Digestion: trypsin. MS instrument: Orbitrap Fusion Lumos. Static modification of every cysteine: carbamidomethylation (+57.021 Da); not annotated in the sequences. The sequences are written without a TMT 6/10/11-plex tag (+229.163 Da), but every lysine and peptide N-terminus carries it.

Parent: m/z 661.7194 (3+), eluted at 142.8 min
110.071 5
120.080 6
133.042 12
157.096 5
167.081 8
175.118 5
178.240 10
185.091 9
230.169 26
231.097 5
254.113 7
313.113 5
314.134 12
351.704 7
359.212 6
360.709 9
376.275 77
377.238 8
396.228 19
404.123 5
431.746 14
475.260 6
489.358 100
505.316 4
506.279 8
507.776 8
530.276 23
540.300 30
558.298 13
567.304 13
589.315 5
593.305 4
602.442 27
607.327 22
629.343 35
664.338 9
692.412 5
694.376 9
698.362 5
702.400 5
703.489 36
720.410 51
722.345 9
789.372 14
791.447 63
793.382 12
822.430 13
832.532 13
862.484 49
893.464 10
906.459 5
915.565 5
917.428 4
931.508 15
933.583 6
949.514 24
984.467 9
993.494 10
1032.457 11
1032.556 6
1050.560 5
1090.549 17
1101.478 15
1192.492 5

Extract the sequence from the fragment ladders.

Precursor: m/z 661.7194; charge: 3+; neutral mass: 1982.136 Da.

y ladder, read from the C-terminal end, beginning with water plus a proton (19.018):
y1 376.275: +357.257 = K(+229.16)
y2 489.358: +113.083 = L/I
y3 602.442: +113.084 = L/I
y4 703.489: +101.047 = T
y5 832.532: +129.043 = E
y6 933.583: +101.051 = T
End of the y ladder to MH+: 1049.56 = an unresolved gap

b series read N-terminus first; origin at a proton (1.007):
b1 359.212: +358.205 = E with the terminal +229.16
b2 506.279: +147.067 = F
b3 607.327: +101.048 = T
b4 720.410: +113.083 = L/I
b5 791.447: +71.037 = A
b6 862.484: +71.037 = A
b7 949.514: +87.030 = S
b8 1050.560: +101.046 = T

The matched peptide reads EFTLAASTTETLLK and has a calculated mass of 1982.134 Da. Caveat: nothing in these steps tells L from I.

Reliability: secure, 99%
Annotated peaks: 489.36 y2, 376.28 y1, 791.45 b5, 720.41 b4, 862.48 b6, 703.49 y4, 602.44 y3, 230.17 tag ion, 949.51 b7, 607.33 b3, 931.51 b7-H2O, 832.53 y5, 506.28 b2, 1032.56 b8-H2O, 120.08 imm(F), 359.21 b1, 933.58 y6, 702.40 b4-H2O, 1050.56 b8, 915.57 y6-H2O, 589.32 b3-H2O, 692.41 a4, 231.10 internal-TE